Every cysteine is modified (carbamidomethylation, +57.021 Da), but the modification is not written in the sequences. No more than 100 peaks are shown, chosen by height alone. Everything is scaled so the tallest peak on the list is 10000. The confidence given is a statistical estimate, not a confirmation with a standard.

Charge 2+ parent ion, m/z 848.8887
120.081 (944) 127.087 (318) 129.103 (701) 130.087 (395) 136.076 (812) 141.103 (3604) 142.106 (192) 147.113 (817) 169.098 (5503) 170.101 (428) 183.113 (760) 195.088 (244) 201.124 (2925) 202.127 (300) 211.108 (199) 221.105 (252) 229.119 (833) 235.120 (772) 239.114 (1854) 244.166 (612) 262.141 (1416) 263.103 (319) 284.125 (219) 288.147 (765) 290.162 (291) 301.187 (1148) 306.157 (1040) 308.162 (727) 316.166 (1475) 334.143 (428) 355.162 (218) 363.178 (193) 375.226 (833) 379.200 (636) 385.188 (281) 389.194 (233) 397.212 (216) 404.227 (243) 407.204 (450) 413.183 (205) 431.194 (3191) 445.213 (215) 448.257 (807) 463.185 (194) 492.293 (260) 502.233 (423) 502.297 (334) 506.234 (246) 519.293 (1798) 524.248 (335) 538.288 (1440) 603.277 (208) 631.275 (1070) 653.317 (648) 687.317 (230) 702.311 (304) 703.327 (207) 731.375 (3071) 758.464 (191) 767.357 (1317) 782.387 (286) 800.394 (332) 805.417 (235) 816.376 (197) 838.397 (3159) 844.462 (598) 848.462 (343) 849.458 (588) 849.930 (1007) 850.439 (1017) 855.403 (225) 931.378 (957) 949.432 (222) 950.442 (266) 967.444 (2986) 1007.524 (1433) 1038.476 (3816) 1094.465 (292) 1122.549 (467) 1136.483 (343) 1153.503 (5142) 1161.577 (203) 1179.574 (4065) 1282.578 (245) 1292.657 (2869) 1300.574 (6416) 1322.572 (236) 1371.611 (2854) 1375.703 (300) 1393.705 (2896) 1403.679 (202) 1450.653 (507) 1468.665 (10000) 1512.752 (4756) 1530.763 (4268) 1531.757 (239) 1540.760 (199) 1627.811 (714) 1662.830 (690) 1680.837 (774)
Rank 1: EVPAFDAEANDYLDK (prob. 99%)
Precursor error: +0.0 ppm
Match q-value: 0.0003
Protein match: Adenylosuccinate lyase (purB, A0A7H8UI57)
Protein's organism: Enterobacter cloacae
Precursor neutral mass: 1695.763 Da
Residues whose order the peaks leave open: E1-V2
Marked peaks: 120.081 [imm. F], 129.103 [y1-H2O], 130.087 [y1-NH3], 136.076 [imm. Y], 141.103 [PA-CO internal], 142.106 [PA-CO internal iso1], 147.113 [y1], 169.098 [PA internal], 170.101 [PA internal iso1], 201.124 [a2], 202.127 [a2 iso1], 211.108 [b2-H2O], 229.119 [b2], 262.141 [y2], 263.103 [FD internal], 308.162 [b3-H2O], 316.166 [PAF internal], 334.143 [AFD internal], 375.226 [y3], 379.200 [b4-H2O], 397.212 [b4], 431.194 [PAFD internal], 463.185 [FDAE internal], 502.233 [PAFDA internal], 538.288 [y4], 631.275 [PAFDAE internal], 653.317 [y5], 767.357 [y6], 838.397 [y7], 949.432 [y8-H2O], 950.442 [y8-H2O iso1], 967.444 [y8], 1038.476 [y9], 1136.483 [y10-NH3], 1153.503 [y10], 1300.574 [y11], 1371.611 [y12], 1450.653 [y13-H2O], 1468.665 [y13]

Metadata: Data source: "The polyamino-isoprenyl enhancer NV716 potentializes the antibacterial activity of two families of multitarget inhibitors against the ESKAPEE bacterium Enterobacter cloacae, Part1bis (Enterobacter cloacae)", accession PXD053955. Material from Enterobacter cloacae was analysed. Conditions of this sample: strain: ATCC 23355; material: cell lysate; extract: streptavidin enrichment of click-labelled proteins. Peptides were produced with trypsin as the protease. Acquisition instrument: Q Exactive Plus. Where isotope peaks gave a fragment's charge, it was converted to its singly charged m/z.